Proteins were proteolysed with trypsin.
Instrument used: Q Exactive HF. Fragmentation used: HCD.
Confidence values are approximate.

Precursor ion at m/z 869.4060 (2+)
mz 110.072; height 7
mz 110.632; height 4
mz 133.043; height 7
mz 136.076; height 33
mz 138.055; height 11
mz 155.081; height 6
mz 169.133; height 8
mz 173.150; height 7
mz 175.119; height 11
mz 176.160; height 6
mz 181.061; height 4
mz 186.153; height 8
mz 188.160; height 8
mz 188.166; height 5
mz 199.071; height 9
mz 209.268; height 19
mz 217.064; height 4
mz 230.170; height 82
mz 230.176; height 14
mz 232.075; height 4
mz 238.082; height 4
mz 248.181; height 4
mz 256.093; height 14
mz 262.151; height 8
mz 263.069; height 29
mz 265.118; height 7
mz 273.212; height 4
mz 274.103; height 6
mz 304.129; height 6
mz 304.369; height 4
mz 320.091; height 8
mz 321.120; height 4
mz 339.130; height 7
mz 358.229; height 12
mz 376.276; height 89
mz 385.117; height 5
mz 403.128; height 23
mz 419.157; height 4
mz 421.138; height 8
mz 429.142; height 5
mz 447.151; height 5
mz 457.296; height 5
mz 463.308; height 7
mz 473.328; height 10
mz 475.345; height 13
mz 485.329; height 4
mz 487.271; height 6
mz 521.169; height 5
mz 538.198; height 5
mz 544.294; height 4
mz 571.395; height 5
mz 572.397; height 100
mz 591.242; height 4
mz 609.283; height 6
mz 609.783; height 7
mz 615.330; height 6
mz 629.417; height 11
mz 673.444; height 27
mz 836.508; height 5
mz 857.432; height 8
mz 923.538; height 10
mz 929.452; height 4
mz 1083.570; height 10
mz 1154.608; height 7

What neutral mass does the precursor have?
1736.797 Da, where the mass equals 2 times (m/z − 1.00728).

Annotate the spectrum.
376.276: y1 | 475.345: y2 | 572.397: y3 | 673.444: y4 | 836.508: y5 | 923.538: y6 | 1083.570: y7 | 1154.608: y8 | 263.069: b2 | 320.091: b3 | 421.138: b4 | 199.071: b2-CH4SO | 256.093: b3-CH4SO | 403.128: b4-H2O | 591.242: b6-CH4SO | 232.075: int(AC[+57.0215]) | 265.118: int(TY) | 274.103: int(DGT) | 133.043: imm C(cam) | 136.076: imm Y | 230.170: intact tag

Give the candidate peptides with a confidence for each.
M[+15.9949]DGTYAC[+57.0215]SYTPVK[+229.1629]
Match confidence: 0.99

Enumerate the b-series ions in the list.
b2, b3 and b4.

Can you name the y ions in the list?
y1, y2, y3, y4, y5, y6, y7 and y8.